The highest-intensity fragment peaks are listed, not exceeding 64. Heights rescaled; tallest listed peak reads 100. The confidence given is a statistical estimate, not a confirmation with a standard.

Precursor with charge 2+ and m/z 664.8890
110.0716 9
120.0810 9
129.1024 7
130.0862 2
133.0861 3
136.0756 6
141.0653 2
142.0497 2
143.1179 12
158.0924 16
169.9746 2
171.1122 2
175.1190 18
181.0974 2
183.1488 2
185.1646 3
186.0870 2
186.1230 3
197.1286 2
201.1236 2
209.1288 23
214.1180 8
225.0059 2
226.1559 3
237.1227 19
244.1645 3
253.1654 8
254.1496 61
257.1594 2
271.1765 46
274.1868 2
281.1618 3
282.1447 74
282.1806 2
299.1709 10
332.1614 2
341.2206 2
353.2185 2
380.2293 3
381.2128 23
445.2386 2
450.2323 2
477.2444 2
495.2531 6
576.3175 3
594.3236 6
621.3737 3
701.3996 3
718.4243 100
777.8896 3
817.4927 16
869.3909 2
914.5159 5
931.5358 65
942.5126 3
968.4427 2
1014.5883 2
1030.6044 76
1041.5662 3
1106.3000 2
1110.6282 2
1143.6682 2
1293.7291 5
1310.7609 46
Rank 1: [Carbamidomethyl]-QIVNVPSFIVR [doubtful, 25%]
Explained peaks:
- 175.1190: y1
- 274.1868: y2
- 621.3737: y5
- 718.4243: y6
- 817.4927: y7
- 931.5358: y8
- 1030.6044: y9
- 186.0870: b1
- 299.1709: b2
- 942.5126: b8
- 257.1594: y2-NH3
- 701.3996: y6-NH3
- 914.5159: y8-NH3
- 281.1618: b2-H2O
- 282.1447: b2-NH3
- 380.2293: b3-H2O
- 381.2128: b3-NH3
- 495.2531: b4-NH3
- 594.3236: b5-NH3
- 158.0924: a1
- 271.1765: a2
- 186.1230: int. VN-CO
- 197.1286: int. VP
- 214.1180: int. VN
- 332.1614: int. PSF
- 120.0810: imm. F

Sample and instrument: The sample material stems from Verticillium dahliae JR2. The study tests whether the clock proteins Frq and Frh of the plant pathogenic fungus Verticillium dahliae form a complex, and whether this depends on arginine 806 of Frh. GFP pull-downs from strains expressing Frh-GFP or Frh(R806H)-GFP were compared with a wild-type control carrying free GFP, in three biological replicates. Sample details: strain: JR2; material: mycelium; medium: simulated xylem medium; time: 2 days; extract: GFP pull-down eluate. The proteins underwent trypsin digestion. Instrument: Q Exactive HF. Multiply charged fragments may be listed at their singly charged m/z, since the data were charge-deconvoluted.